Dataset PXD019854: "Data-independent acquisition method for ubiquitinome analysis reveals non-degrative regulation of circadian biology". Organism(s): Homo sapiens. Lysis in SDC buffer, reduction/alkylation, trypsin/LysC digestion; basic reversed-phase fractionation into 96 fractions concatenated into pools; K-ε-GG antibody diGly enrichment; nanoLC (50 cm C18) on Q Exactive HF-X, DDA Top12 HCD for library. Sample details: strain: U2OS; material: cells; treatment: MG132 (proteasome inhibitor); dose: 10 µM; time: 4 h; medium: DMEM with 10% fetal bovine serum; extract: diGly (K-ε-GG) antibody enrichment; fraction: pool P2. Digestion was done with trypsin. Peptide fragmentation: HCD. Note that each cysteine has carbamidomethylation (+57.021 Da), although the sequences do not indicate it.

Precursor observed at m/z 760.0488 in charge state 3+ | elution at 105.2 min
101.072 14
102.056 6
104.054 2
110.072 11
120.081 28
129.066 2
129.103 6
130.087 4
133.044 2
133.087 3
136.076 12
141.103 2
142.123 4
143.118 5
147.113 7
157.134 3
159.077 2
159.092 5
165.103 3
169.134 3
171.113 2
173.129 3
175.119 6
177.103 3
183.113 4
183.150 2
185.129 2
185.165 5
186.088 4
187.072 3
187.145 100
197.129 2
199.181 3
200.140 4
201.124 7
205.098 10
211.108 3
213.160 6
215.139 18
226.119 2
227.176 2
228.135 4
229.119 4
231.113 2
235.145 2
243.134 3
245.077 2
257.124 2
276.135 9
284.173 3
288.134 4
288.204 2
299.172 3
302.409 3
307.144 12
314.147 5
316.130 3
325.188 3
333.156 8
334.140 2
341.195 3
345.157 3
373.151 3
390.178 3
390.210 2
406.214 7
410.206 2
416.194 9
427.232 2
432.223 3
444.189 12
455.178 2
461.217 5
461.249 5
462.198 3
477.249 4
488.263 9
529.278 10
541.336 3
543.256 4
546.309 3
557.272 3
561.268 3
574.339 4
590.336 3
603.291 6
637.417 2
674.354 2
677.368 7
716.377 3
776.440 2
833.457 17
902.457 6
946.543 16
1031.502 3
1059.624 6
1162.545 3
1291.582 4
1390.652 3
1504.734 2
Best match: TIEGFQVLVEMEWLDFGHK
Confidence: high
Mods: none; Calculated mass: 2277.1140 Da; Precursor error: +4.6 ppm; Explained intensity: 45%; From protein: Phosphatidylinositol-3,5-bisphosphate 3-phosphatase MTMR3 (MTMR3, Q13615); Protein positions: 437-455; Species: Homo sapiens; Order taken from the database: T1-I2, E3-L8
Assigned peaks: 147.113 y1 | 284.173 y2 | 341.195 y3 | 488.263 y4 | 603.291 y5 | 716.377 y6 | 902.457 y7 | 1031.502 y8 | 1162.545 y9 | 1291.582 y10 | 1390.652 y11 | 215.139 b2 | 129.103 y1-H2O | 130.087 y1-NH3 | 197.129 b2-H2O | 187.145 a2 | 316.130 int. EGF-H2O | 333.156 int. GFQ | 334.140 int. EGF | 432.223 int. GFQV | 462.198 int. EGFQ | 101.072 immonium Q | 102.056 immonium E | 104.054 immonium M | 110.072 immonium H | 120.081 immonium F | 159.092 immonium W
Likely also present: FGANAILGVSLAVCK/2 at m/z 760.42, with 205.098 b2 | 276.135 b3 | 307.144 y2 | 390.178 b4 | 406.214 y3 | 461.217 b5 | 477.249 y4 | 590.336 y5 | 677.368 y6 | 776.440 y7 | 833.457 y8 | 946.543 y9 | 1059.624 y10